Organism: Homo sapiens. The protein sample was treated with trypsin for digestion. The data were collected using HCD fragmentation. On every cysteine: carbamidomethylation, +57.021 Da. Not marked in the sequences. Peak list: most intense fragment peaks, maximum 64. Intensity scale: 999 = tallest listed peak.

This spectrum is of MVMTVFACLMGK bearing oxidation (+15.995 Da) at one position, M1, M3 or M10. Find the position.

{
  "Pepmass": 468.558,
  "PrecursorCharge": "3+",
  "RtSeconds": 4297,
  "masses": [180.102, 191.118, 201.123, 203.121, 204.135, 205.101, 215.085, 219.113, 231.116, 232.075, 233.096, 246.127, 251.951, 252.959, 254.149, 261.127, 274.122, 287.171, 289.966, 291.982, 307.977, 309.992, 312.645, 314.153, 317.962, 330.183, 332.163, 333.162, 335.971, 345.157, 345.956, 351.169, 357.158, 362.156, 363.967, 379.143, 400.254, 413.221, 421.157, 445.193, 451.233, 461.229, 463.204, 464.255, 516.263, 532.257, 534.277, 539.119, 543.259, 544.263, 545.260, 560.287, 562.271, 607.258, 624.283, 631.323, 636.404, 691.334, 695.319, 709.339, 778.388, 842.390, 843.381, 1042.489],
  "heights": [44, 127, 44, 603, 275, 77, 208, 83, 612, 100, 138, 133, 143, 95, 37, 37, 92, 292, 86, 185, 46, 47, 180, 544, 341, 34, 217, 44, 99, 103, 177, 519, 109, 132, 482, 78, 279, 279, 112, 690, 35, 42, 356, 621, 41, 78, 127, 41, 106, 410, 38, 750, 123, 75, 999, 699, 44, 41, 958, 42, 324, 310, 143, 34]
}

It sits on M10: MVMTVFACLM(+15.99)GK. On the basis of y4 at 464.255, y5 at 624.283 and y6 at 695.319, the site that fits is M10, not M3. y4 at 464.255, y5 at 624.283 and y6 at 695.319: consistent with M10, not with M1.

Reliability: near certain
Annotation: y2 = 204.135 | y3 = 351.169 | y4 = 464.255 | y5 = 624.283 | y5²⁺ = 312.645 | y6 = 695.319 | y7 = 842.390 | b2 = 231.116 | b3 = 362.156 | b4 = 463.204 | b5 = 562.271 | b6 = 709.339 | y3-CH4SO = 287.171 | y4-CH4SO = 400.254 | y5-CH4SO = 560.287 | y5-NH3 = 607.258 | y6-CH4SO = 631.323 | y7-CH4SO = 778.388 | b4-H2O = 445.193 | b5-H2O = 544.263 | b6-H2O = 691.334 | a2 = 203.121 | a5 = 534.277 | internal FA-CO = 191.118 | internal TV = 201.123 | internal MT-CO = 205.101 | internal MT-H2O = 215.085 | internal FA = 219.113 | internal AC = 232.075 | internal MT = 233.096 | internal CL-CO = 246.127 | internal LM(+15.99) = 261.127 | internal CL = 274.122 | internal VMT-H2O = 314.153 | internal VMT = 332.163 | internal ACL = 345.157 | internal FAC = 379.143 | internal CLM(+15.99) = 421.157